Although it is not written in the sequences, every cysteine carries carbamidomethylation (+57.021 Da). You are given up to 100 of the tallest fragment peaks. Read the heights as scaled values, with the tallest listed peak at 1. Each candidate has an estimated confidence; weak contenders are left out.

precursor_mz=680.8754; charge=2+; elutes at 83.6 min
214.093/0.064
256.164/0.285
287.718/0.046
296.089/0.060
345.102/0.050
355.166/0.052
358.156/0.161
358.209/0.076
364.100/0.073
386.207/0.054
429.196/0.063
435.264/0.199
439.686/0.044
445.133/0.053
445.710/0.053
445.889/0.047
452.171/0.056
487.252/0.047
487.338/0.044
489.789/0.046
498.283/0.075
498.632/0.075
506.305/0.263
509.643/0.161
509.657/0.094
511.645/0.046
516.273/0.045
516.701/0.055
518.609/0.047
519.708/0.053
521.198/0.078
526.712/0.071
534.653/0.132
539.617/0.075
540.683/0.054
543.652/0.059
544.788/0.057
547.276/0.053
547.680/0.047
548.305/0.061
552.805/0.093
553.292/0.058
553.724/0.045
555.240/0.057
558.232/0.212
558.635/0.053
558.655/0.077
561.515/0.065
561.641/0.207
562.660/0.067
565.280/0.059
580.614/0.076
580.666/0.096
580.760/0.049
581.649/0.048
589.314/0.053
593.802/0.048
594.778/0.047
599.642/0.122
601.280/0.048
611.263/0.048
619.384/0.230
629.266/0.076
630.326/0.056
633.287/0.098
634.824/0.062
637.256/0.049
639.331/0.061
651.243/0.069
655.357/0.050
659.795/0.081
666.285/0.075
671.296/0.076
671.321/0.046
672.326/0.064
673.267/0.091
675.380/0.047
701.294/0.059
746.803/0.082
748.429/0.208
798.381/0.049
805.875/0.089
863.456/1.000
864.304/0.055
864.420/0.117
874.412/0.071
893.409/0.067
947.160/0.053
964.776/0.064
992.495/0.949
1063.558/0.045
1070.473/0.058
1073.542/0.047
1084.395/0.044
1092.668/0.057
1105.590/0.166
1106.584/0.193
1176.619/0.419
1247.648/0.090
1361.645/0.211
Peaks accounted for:
- y3 +FLR, 435.264
- y4 +A, 506.305
- y5 +L, 619.384
- y6 +E, 748.429
- y7 +D, 863.456
- y8 +E, 992.495
- y9 +L, 1105.590
- y9++, 553.292
- y10 +A, 1176.619
- y11 +A, 1247.648
- b3 +IAA, 256.164
- b5 +LE, 498.283
- b10, 1073.542
- y9-NH3++, 544.788
- internal LED, 358.156
- internal ALED, 429.196
- y9 isotope, 1106.584
Putative peptide: IAALEDELAFLR (very high, 99%)
Mods: none | Chemical formula: C62H101N15O19 | Theoretical neutral mass: 1359.7398 Da | Precursor mass error: -2.6 ppm | Intensity explained: 44% | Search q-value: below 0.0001 | Source protein: Mitochondrial fission regulator 2 (MTFR2, Q58CR1) | Protein's organism: Bos taurus | Neutral mass: 1359.736 Da | Order not fixed by the main ion series: L11-R12

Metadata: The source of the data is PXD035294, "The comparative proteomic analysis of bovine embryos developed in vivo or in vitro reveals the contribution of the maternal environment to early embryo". The sample under study is from Bos taurus. The study compares the proteome of bovine embryos developed in vivo (recovered from superovulated, inseminated donors) with embryos produced in vitro, to assess the maternal contribution to early development. Pools of 4 grade-1 embryos at five stages (4-6 cell, 8-12 cell, morula, compact morula, blastocyst) were analysed by label-free quantitative nanoLC-MS/MS, with 3-4 pools per origin and stage. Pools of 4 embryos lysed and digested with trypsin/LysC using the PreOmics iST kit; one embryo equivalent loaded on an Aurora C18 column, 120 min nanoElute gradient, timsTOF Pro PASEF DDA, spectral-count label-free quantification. The digestion used trypsin. The measurements were made on timsTOF.